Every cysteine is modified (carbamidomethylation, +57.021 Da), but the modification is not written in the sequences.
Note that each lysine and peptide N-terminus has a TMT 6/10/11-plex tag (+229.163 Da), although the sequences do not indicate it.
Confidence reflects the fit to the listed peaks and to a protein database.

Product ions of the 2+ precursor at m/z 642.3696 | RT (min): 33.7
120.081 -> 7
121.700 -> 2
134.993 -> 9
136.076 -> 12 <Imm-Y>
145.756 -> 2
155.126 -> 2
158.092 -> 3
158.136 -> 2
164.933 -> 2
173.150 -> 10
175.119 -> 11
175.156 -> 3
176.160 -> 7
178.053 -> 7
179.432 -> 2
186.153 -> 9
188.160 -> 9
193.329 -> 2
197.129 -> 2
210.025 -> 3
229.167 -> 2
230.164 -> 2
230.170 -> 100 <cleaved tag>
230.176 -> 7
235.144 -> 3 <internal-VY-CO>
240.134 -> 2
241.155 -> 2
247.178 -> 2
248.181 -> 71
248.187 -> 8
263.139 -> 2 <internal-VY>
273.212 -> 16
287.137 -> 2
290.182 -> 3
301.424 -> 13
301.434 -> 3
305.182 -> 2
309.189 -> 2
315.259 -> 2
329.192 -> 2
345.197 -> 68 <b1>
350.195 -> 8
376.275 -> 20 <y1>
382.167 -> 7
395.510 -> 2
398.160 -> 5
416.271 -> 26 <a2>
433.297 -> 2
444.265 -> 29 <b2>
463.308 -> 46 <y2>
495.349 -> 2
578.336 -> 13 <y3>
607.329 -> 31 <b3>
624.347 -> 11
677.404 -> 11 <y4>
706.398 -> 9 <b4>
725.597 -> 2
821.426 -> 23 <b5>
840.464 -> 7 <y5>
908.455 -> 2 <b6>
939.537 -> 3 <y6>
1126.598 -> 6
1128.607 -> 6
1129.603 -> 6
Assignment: DVYVDSK [99%]
Modifications: only the fixed ones
Precursor error: +5.6 ppm
Explained intensity: 58%
Bonds covered: 6 of 6
Protein: NADH dehydrogenase [ubiquinone] 1 alpha subcomplex assembly factor 4 (Ndufaf4, Q9D1H6)
Order not shown by the fragments: none

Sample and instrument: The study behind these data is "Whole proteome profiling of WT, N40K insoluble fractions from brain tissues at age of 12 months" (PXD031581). Biological source: Mus musculus. Recorded for this sample: run type: fraction series; material: hippocampus; time: 12 months of age; extract: RIPA-insoluble fraction (8 M urea, 2% SDS); tmt mix: wild type and N40K transgenic; fraction: 33. Cleavage enzyme: trypsin. The fragmentation method was HCD, and the measurements were made on Q Exactive HF.